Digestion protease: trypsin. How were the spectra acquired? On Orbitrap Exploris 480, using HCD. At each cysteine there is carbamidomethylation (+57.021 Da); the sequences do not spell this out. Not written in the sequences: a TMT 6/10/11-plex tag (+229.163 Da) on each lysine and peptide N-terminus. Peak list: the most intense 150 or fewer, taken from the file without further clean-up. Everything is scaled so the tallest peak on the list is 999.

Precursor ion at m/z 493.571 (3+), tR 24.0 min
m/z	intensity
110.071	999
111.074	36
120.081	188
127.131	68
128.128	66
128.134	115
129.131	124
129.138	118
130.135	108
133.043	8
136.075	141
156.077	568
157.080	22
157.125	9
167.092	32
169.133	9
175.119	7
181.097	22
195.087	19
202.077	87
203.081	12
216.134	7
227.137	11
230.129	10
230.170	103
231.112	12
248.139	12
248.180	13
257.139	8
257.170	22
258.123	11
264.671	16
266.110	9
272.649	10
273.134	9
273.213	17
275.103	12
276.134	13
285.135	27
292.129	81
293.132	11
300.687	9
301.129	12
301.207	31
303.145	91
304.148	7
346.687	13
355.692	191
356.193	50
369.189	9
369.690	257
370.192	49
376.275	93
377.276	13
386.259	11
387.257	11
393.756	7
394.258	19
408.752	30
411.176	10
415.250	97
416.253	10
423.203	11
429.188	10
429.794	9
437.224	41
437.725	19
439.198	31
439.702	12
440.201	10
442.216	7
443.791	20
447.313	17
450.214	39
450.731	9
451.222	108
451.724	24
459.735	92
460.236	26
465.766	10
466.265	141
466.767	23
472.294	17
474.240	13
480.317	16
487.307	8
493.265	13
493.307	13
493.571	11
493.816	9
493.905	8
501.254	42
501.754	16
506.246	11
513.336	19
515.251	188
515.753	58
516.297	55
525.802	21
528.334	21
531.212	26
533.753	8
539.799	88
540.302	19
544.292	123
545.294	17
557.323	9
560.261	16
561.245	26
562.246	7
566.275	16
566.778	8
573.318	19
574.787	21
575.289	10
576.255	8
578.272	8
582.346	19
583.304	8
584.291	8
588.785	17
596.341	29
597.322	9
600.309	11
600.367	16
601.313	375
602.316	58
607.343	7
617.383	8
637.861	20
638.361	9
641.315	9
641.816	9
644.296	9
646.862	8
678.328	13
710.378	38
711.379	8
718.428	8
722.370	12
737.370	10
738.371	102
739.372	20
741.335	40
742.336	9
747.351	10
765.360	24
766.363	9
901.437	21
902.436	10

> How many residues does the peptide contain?
Length: 10 residues.

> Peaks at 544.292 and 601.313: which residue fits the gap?
The spacing of 57.021 matches glycine (G), whose residue mass is 57.021.

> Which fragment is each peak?
110.071: imm H; 156.077: y1; 601.313: b4; 369.690: b5++; 515.251: b7++; 120.081: imm F; 136.075: imm Y; 129.131: reporter ion; 544.292: b3; 129.138: reporter ion; 128.134: reporter ion; 451.222: b6++; 130.135: reporter ion; 230.170: cleaved tag; 738.371: b5; 415.250: b2; 303.145: y2; 292.129: int YQ; 127.131: reporter ion; 128.128: reporter ion; 515.753: b7++ 13C; 602.316: b4 13C; 516.297: a3; 370.192: b5++ 13C; 741.335: y5; 450.214: y3; 710.378: a5; 111.074: imm H 13C; 167.092: int GH-CO; 439.198: int YQF; 301.207: b1; 285.135: y2-H2O; 561.245: y4-NH3; 451.724: b6++ 13C; 157.080: y1 13C; 901.437: b6; 739.372: b5 13C; 573.318: a4; 195.087: int GH; 588.785: b8++; 273.213: a1; 545.294: b3 13C; 560.261: y4-H2O; 276.134: int QF; 301.129: int HY; 248.139: int QF-CO; 506.246: b7-H2O++; 293.132: int YQ 13C; 387.257: a2; 423.203: int QFF; 493.571: prec+++; 440.201: int YQF 13C; 429.188: int HYQ; 416.253: b2 13C; 902.436: b6 13C; 742.336: y5 13C; 273.134: int HY-CO; 493.905: prec+++ 13C; 711.379: a5 13C; 578.272: y4; 576.255: int HYQF; 583.304: b4-H2O; 584.291: b4-NH3; 304.148: y2 13C; 562.246: y4-NH3 13C; 442.216: b6-H2O++

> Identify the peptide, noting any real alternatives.
ANEGHYQFFH (prob. 99%)

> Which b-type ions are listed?
b1, b2, b3, b4, b5, b6, b7 and b8.

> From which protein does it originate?
HAD-IB family hydrolase (EG352_20980, A0A1Z3VXB7, Chryseobacterium indologenes), residues 186 to 195; it is shared, with other genes numbering 4.